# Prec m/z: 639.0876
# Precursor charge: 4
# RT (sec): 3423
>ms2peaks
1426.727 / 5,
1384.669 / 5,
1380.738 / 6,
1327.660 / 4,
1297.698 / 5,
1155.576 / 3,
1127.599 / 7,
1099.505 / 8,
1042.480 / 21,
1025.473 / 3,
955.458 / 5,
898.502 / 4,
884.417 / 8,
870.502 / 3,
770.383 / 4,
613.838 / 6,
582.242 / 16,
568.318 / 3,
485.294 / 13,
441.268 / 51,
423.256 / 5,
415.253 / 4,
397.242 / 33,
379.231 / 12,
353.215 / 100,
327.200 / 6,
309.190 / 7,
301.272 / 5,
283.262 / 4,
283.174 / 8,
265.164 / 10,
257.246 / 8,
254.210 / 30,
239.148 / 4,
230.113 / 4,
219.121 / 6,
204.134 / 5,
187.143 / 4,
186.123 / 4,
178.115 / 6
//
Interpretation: (+57.02)-KVGGKEEITQVATISANSDHNIGK, 50%; or K(+57.02)VGGKEEITQVATISANSDHNIGK, 20%; or KVGGK(+57.02)EEITQVATISANSDHNIGK, 10%
Neutral mass: 2552.321 Da
Annotation for the leading candidate: y10 = 1042.480, y8 = 884.417, b10 = 1127.599, b13-H2O = 1380.738, b11²⁺ = 613.838, y2 = 204.134, y9 = 955.458, b12 = 1297.698, y14 = 1426.727, y7 = 770.383, b8 = 898.502, b1 = 186.123, y13 = 1327.660, y5 = 568.318, y11 = 1155.576, y10-NH3 = 1025.473, a8 = 870.502

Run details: Sample conditions: organism: Helicobacter pylori. Proteins were cut into peptides with trypsin.